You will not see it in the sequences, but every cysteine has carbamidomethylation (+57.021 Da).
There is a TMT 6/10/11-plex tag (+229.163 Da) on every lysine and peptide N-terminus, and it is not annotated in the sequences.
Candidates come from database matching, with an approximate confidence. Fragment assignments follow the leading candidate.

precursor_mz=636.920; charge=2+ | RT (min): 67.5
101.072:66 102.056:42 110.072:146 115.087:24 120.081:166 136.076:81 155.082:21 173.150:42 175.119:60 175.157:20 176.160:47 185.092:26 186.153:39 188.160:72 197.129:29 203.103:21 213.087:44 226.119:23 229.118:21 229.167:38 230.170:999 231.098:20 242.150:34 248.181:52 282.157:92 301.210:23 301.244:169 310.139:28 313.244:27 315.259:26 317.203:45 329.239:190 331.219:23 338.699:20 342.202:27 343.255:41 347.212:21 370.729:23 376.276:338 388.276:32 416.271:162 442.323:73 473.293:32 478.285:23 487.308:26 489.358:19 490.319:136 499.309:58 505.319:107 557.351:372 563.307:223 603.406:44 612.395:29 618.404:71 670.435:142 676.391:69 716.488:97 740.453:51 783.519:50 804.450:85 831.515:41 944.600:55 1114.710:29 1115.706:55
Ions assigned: 230.170 cleaved tag, 301.244 a1, 329.239 b1, 342.202 int LDL, 376.276 y1, 442.323 b2, 473.293 y2-NH3, 490.319 y2, 557.351 b3, 603.406 y3, 670.435 b4, 716.488 y4, 783.519 b5, 831.515 y5, 944.600 y6
Best candidate: VLDLINK
Posterior probability: 98%
Bond coverage: 6 of 6
Looks chimeric with: SVM(+15.99)LQIAATELEK/3 at m/z 636.37, with 416.271 b2, 505.319 y2, 563.307 b3, 618.404 y3, 676.391 b4, 804.450 b5

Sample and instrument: Organism(s): Mus musculus. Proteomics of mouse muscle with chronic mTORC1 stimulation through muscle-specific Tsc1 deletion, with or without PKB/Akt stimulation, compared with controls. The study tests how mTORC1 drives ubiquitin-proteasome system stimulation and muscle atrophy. Conditions of this sample: material: skeletal muscle. Protein digestion was performed with trypsin. Mass spectrometer used: Q Exactive HF.